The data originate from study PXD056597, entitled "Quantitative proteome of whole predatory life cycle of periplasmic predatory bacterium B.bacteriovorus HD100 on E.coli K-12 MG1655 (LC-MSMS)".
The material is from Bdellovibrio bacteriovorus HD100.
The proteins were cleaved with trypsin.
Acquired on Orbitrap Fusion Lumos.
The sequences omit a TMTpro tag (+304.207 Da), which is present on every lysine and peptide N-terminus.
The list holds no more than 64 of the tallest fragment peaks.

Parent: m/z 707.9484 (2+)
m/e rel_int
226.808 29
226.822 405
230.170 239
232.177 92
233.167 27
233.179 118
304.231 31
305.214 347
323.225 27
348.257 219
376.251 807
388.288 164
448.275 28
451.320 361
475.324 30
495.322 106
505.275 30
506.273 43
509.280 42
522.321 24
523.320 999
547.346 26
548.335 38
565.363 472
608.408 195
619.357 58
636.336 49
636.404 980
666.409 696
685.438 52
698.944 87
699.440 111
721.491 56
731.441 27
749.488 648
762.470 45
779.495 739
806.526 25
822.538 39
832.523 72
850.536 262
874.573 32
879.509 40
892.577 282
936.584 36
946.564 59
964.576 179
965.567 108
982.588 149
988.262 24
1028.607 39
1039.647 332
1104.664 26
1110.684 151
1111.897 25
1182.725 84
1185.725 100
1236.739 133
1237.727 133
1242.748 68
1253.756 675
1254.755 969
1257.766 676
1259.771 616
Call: AFILTNK - very strong
Modifications: only the fixed ones | Chemical formula: C54[13C]14H113N11[15N]4O16 | Calculated monoisotopic mass: 1413.8841 Da | Share of listed intensity explained: 59% | From protein: Putative type 4 fimbrial biogenesis protein PilM (pilM, Q6MMP1) | Protein's organism: Bdellovibrio bacteriovorus | Neutral mass: 1413.882 Da | Residues the ladder does not order: none
Ions assigned: whole tag = 305.214; a1 = 348.257; b1 = 376.251; y1 = 451.320; a2 = 495.322; b2 = 523.320; y2-17 = 548.335; y2 = 565.363; a3 = 608.408; b3 = 636.404; y3 = 666.409; p-18^2+ = 698.944; p-17^2+ = 699.440; a4 = 721.491; b4 = 749.488; y4-17 = 762.470; y4 = 779.495; a5 = 822.538; b5-18 = 832.523; b5 = 850.536; y5-18 = 874.573; y5 = 892.577; a6 = 936.584; b6-18 = 946.564; b6 = 964.576; y6 = 1039.647